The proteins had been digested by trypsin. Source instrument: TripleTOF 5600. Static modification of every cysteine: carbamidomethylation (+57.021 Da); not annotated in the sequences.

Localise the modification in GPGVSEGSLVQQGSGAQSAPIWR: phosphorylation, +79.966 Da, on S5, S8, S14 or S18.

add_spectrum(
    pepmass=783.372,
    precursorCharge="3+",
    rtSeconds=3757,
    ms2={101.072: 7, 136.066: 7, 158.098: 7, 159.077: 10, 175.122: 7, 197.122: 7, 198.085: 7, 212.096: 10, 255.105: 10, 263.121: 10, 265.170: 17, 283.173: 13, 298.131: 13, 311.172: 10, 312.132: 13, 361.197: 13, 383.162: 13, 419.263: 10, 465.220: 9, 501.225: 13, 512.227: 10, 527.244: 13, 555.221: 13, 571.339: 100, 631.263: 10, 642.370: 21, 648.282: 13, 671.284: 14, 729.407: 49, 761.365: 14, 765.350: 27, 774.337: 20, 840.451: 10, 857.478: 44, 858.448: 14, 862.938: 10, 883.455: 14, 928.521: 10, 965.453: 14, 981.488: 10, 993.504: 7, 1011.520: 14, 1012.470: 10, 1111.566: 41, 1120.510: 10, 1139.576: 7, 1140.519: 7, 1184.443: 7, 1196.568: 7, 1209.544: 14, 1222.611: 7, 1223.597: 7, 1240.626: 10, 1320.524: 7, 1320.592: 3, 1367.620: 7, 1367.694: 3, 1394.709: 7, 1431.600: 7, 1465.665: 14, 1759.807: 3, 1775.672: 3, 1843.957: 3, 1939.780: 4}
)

The fragment evidence, y_6 at 729.407 and y_7 at 857.478, agrees with S14 but not with S18. Take b_10 at 883.455, b_11 at 1011.520 and y_11 at 1209.544: this evidence fits S14 and not S8. For b_10 at 883.455, b_11 at 1011.520 and y_11 at 1209.544, S14 gives a match and placement on S5 gives none. The residue carrying it is S14: GPGVSEGSLVQQGS(ph)GAQSAPIWR.

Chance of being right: 99%
Ions assigned: 175.122 (y_1), 361.197 (y_2), 571.339 (y_4), 642.370 (y_5), 729.407 (y_6), 857.478 (y_7), 1209.544 (y_11), 1465.665 (y_13), 311.172 (b_4), 527.244 (b_6), 883.455 (b_10), 1011.520 (b_11), 1139.576 (b_12), 1196.568 (b_13), 840.451 (y_7-NH3), 1111.566 (y_11-H3PO4), 1320.592 (y_12-NH3), 1367.694 (y_13-H3PO4), 993.504 (b_11-H2O), 159.077 (int(SA)), 101.072 (immonium Q)